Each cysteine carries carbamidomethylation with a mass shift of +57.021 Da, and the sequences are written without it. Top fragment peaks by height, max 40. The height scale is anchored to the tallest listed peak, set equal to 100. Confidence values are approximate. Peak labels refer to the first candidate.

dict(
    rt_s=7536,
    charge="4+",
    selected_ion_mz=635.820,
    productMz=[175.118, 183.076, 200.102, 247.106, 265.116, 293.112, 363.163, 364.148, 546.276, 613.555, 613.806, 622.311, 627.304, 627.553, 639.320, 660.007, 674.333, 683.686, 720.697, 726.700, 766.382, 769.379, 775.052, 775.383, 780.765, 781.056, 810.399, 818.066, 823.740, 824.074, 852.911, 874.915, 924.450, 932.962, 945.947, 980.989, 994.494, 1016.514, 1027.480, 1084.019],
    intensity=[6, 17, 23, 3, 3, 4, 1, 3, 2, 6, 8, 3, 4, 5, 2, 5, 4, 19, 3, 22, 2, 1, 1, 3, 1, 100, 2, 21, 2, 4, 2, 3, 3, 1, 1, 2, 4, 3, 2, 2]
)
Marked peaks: [(175.118, "y1"), (766.382, "y5"), (994.494, "y7"), (546.276, "y12^3"), (932.962, "y14^2"), (622.311, "y14^3"), (660.007, "y15^3"), (683.686, "y16^3"), (726.700, "y17^3"), (781.056, "y18^3"), (823.740, "y19^3"), (200.102, "b2"), (363.163, "b3"), (810.399, "y12-NH3^2"), (874.915, "y13-NH3^2"), (924.450, "y14-NH3^2"), (980.989, "y15-NH3^2"), (1016.514, "y16-NH3^2"), (183.076, "b2-NH3"), (265.116, "int(YE-CO)"), (293.112, "int(YE)"), (364.148, "int(YEA)"), (824.074, "y19^3 isotope")]
Assignment: AQYEALVETNRRDVEEWYIR
Confidence: 99%
Elemental formula: C112H170N32O36; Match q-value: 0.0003; Stretches of unproven order: V7-E8, T9-D13, V14-E15, E16-I19

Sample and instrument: The study covers Homo sapiens and Mus musculus. Cleavage enzyme: trypsin. Instrument: Q Exactive.